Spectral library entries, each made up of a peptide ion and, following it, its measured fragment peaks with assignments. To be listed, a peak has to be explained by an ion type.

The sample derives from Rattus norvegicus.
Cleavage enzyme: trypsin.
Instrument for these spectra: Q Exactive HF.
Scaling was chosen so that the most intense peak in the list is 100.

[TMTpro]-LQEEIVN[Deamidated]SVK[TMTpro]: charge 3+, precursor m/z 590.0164
215.102	3	internal VN[Deamidated]
241.082	5	internal EE-H2O
259.092	5	internal EE
305.214	6	tag ion
418.298	17	b1
451.320	55	y1
546.357	19	b2
550.388	13	y2
637.420	16	y3
647.403	2	a3
675.400	36	b3
734.437	5	y4-H2O
752.447	24	y4
776.448	8	a4
804.442	100	b4
851.516	8	y5
889.531	4	a5
917.526	30	b5
1200.643	4	b8-H2O
ID confidence: very strong

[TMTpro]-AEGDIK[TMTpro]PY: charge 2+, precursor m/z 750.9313
136.076	7	immonium Y
305.214	22	tag ion
348.256	5	a1
376.251	12	b1
505.294	10	b2
677.342	44	b4
711.436	16	y3
790.426	22	b5
824.519	11	y4
996.569	5	y6
1125.611	5	y7
1194.733	10	a6
1222.728	43	b6
1500.855	100	p
ID confidence: strong

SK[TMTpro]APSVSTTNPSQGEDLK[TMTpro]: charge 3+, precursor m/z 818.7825
157.097	6	internal PS-CO
167.081	9	internal PS-H2O
185.092	12	internal PS
295.140	7	internal TNP-H2O
305.214	7	tag ion
313.150	7	internal TNP
451.320	48	y1
520.341	24	b2
564.404	35	y2
591.378	53	b3
614.241	7	internal PSQGED
679.431	31	y3
757.453	11	b5-H2O
775.463	22	b5
808.473	17	y4
846.537	12	a6
856.520	13	b6-H2O
865.494	74	y5
874.531	33	b6
943.553	8	b7-H2O
961.563	18	b7
975.540	9	y6-H2O
976.527	16	y6-NH3
993.553	18	y6
1044.603	8	b8-H2O
1062.613	7	b8
1080.585	19	y7
1145.647	13	b9-H2O
1160.615	10	y8-NH3
1163.659	8	b9
1177.638	100	y8
1259.689	9	b10-H2O
1277.702	31	b10
1291.681	9	y9
1444.761	6	b12-NH3
ID confidence: very strong